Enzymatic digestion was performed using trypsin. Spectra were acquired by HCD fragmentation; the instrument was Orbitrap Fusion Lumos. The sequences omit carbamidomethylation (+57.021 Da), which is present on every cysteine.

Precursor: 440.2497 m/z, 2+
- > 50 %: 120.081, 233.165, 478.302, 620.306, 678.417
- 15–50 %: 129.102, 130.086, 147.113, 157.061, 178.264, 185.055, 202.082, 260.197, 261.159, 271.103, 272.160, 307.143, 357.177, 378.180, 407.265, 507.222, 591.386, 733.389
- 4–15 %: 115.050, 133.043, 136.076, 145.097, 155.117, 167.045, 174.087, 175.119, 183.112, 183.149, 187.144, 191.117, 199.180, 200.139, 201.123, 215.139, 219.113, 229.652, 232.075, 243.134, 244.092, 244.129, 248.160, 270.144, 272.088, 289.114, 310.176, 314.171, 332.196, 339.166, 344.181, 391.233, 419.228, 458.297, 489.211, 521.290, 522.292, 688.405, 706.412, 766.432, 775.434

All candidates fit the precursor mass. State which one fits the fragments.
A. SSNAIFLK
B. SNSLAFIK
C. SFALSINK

(B)
Compare the matched b and y ions: 7 for A, 10 for B and 4 for C.

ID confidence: very strong
Explained peaks:
| m/z | ion |
|---|---|
| 120.081 | immonium F |
| 129.102 | y1-H2O |
| 130.086 | y1-NH3 |
| 147.113 | y1 |
| 174.087 | a2 |
| 183.112 | SL-H2O internal |
| 185.055 | b2-NH3 |
| 191.117 | AF-CO internal |
| 201.123 | SL internal |
| 202.082 | b2 |
| 219.113 | AF internal |
| 233.165 | FI-CO internal |
| 260.197 | y2 |
| 261.159 | FI internal |
| 271.103 | b3-H2O |
| 272.088 | b3-NH3 |
| 272.160 | SLA internal |
| 289.114 | b3 |
| 332.196 | LAF internal |
| 407.265 | y3 |
| 419.228 | SLAF internal |
| 478.302 | y4 |
| 591.386 | y5 |
| 620.306 | b6 |
| 678.417 | y6 |
| 733.389 | b7 |
| 775.434 | y7-NH3 |